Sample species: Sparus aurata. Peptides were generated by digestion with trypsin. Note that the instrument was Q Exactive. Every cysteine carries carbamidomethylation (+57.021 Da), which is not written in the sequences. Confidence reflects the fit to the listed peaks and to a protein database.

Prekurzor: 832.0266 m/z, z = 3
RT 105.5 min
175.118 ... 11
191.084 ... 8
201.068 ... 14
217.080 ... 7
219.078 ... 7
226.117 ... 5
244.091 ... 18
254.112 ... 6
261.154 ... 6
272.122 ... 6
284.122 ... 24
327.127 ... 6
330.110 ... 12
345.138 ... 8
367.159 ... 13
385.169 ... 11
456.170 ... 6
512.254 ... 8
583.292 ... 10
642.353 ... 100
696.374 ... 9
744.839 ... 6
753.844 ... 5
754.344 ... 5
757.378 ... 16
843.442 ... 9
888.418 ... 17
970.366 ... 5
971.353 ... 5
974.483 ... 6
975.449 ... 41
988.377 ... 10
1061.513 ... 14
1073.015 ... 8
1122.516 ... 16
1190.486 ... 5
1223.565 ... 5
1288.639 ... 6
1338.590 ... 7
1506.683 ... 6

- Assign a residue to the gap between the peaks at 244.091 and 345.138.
  With a residue mass of 101.048, threonine (T) matches the gap of 101.047.

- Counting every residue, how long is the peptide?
  Residue count: 22.

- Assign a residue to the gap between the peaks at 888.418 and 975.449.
  A gap of 87.031 fits serine (S), residue mass 87.032.

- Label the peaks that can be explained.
  175.118 y1+ | 217.080 int. DT | 226.117 int. PQ | 244.091 b2+ | 254.112 int. EAA-H2O | 272.122 int. EAA | 284.122 int. PAD | 327.127 b3-H2O+ | 345.138 b3+ | 385.169 int. PADT | 456.170 b4-H2O+ | 642.353 y5+ | 744.839 y13-H2O++ | 753.844 y13++ | 754.344 y13++ isotope | 757.378 y6+ | 888.418 y7+ | 970.366 b9-H2O+ | 971.353 b9-NH3+ | 975.449 y8+ | 988.377 b9+ | 1122.516 y9+ | 1223.565 y10+ | 1338.590 y11+ | 1506.683 y13+

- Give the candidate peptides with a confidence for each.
  DQTENEEAAPADTFSMDPQLER
Match probability: 0.99
Another precursor seems to contribute: MSEPSSIQESQNLSMFLANHNK [z=3] - 219.078 b2+ | 261.154 y2+ | 512.254 y4+ | 583.292 y5+ | 696.374 y6+ | 843.442 y7+ | 974.483 y8+ | 1061.513 y9+ | 1288.639 y11+